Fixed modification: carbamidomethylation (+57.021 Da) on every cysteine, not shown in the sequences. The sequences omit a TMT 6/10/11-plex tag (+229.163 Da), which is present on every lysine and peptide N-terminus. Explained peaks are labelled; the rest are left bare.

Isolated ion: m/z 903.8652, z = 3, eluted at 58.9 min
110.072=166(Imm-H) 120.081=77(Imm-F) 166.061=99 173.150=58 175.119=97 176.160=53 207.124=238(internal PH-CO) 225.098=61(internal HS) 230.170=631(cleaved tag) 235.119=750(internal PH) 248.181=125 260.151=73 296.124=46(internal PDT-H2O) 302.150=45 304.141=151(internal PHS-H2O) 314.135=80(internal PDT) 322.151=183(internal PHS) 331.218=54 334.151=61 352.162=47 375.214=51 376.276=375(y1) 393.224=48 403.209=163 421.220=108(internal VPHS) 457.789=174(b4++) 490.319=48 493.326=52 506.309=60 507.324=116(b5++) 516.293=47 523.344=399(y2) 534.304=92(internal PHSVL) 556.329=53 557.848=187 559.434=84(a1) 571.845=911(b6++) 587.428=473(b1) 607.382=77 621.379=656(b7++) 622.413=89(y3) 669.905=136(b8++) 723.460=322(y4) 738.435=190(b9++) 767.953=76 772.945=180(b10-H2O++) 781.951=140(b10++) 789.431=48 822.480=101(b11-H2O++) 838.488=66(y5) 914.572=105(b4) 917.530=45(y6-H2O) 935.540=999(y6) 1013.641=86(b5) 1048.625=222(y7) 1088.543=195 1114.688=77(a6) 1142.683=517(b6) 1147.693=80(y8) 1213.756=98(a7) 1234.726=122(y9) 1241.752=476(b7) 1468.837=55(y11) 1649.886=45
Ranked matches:
* KPTEVEVPHSVLPDTVFK	0.99
PTMs: only the fixed ones | Theoretical neutral mass: 2708.5721 Da | Error: +0.6 ppm | Share of listed intensity explained: 84% | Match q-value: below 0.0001 | From protein: Cytochrome f (petA, Q31NV8) | Taxon: Synechococcus elongatus

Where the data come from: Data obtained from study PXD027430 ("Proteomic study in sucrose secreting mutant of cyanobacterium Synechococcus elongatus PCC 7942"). The sample originates from Synechococcus elongatus PCC 7942 = FACHB-805. Proteomic analysis of a Synechococcus elongatus PCC 7942 strain engineered for inducible sucrose secretion, to see how sucrose export changes the proteome. Samples were TMT-labelled and pooled, so the single run holds several conditions mixed together. The sample: strain: PCC 7942. The peptides result from digestion with trypsin. Instrument = Q Exactive HF.